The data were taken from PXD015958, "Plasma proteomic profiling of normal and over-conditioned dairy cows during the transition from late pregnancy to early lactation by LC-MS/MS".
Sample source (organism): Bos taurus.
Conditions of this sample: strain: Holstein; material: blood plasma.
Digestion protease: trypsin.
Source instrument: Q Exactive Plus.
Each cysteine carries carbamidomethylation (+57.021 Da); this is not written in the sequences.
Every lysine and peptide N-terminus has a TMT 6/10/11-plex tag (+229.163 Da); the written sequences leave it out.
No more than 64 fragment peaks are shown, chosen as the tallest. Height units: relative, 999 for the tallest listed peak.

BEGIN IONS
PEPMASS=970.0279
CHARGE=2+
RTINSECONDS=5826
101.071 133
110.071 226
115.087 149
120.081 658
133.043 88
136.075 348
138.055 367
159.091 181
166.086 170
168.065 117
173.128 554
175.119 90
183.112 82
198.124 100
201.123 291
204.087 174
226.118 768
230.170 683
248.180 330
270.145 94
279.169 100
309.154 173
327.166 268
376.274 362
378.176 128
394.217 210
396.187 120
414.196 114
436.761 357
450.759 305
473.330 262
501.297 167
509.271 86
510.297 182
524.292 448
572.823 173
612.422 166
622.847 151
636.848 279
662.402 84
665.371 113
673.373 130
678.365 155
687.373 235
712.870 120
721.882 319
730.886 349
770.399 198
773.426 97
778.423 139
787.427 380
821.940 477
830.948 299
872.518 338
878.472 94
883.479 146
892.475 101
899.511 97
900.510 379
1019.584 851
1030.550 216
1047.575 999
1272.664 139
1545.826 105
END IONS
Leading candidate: RDTANLFPQTSLSLF - 0.99
Chemical formula: C85[13C]4H140N21[15N]O26; Monoisotopic mass: 1938.0414 Da; Precursor mass error: -0.1 ppm; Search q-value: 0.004; Neutral mass: 1938.041 Da; Termini: one end was not made by the enzyme; Order taken from the database: R1-D2, T3-A4, L12-S13
Assignments: 101.071 is immonium Q; 120.081 is immonium F; 166.086 is y1+; 173.128 is int(SL-CO); 183.112 is int(SL-H2O); 198.124 is int(PQ-CO); 201.123 is int(SL); 226.118 is int(PQ); 230.170 is cleaved tag; 279.169 is y2+; 309.154 is int(PQT-H2O); 327.166 is int(PQT); 414.196 is int(PQTS); 501.297 is b2+; 524.292 is b7++; 572.823 is b8++; 636.848 is b9++; 673.373 is b4+; 678.365 is b10-H2O++; 687.373 is b10++; 721.882 is b11-H2O++; 730.886 is b11++; 770.399 is b5-NH3+; 778.423 is b12-H2O++; 787.427 is b5+; 821.940 is b13-H2O++; 830.948 is b13++; 872.518 is a6+; 878.472 is b14-H2O++; 883.479 is b6-NH3+; 892.475 is y8+; 900.510 is b6+; 1019.584 is a7+; 1030.550 is b7-NH3+; 1047.575 is b7+